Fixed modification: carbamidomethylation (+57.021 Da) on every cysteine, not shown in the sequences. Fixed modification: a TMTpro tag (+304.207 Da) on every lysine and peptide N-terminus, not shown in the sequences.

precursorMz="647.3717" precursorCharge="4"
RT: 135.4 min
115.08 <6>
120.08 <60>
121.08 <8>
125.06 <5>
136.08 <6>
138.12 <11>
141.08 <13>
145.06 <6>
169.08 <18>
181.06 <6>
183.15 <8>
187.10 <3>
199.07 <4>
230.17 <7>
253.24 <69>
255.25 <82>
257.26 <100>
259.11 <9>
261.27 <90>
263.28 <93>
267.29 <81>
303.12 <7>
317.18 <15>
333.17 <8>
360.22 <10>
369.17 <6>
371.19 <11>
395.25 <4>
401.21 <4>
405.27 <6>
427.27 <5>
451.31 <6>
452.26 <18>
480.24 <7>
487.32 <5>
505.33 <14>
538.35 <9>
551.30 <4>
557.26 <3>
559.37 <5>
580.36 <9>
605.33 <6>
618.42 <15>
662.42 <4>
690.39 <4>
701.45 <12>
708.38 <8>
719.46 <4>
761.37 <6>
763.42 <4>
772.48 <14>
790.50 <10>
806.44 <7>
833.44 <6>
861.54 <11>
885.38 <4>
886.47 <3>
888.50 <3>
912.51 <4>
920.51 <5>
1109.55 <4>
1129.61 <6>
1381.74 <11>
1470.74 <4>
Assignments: 618.42 b3 | 505.33 b2 | 772.48 b5-H2O | 701.45 b4-H2O | 1381.74 y10-H2O | 861.54 b6 | 790.50 b5 | 580.36 y2 | 806.44 y12 2+ | 451.31 y1 | 920.51 y5 | 487.32 b2-H2O | 719.46 b4
Putative peptide: TVLTAANVLPDGPLPQDEK
ID confidence: 90%
PTMs: only the fixed ones | Calculated mass: 2585.4562 Da | Matched intensity: 12% | Residues the ladder does not order: T1-V2, V8-L14, P15-D17

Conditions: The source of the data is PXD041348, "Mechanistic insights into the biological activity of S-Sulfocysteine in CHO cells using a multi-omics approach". Sample: Cricetulus griseus. Sample details: run type: fraction series; strain: CHO-K1 GS; material: cells; extract: tryptic peptides, high pH reversed-phase fraction; fraction: fraction 3. Proteolytic enzyme: trypsin. Instrument: timsTOF Pro.